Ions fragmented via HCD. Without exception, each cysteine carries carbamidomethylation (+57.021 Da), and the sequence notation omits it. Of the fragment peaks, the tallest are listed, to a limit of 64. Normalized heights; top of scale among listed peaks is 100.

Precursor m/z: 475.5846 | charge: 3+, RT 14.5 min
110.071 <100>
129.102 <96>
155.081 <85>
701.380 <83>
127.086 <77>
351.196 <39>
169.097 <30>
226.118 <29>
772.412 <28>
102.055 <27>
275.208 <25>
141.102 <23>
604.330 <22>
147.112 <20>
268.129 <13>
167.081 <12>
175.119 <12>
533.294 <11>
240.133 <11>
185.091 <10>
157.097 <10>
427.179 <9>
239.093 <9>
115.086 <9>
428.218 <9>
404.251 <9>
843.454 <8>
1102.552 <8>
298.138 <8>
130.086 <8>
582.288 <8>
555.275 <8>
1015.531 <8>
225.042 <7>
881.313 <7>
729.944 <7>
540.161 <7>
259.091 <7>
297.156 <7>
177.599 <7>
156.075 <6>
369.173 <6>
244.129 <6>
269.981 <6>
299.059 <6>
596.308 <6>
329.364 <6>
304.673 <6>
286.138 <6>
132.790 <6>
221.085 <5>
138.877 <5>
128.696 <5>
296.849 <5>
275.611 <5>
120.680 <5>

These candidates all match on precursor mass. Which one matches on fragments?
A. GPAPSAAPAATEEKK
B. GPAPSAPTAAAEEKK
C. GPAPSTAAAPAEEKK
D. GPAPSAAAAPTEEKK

Chosen: C (GPAPSTAAAPAEEKK). Series b and y, matched ions: 7 for A, 8 for B, 13 for C and 7 for D.

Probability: 0.99
Assignments: 102.055 E immonium, 127.086 a2, 129.102 y1-H2O, 130.086 y1-NH3, 141.102 int(PA-CO), 147.112 y1, 155.081 b2, 157.097 int(PS-CO), 167.081 int(PS-H2O), 169.097 int(PA), 185.091 int(PS), 226.118 b3, 240.133 int(AAP), 244.129 int(TAA), 259.091 int(EE), 268.129 int(PST-H2O), 275.208 y2, 286.138 int(PST), 298.138 int(PAE), 351.196 y6²⁺, 369.173 int(APAE), 404.251 y3, 427.179 int(PAEE), 533.294 y4, 555.275 int(PAEEK), 582.288 b7, 604.330 y5, 701.380 y6, 772.412 y7, 843.454 y8, 1015.531 y10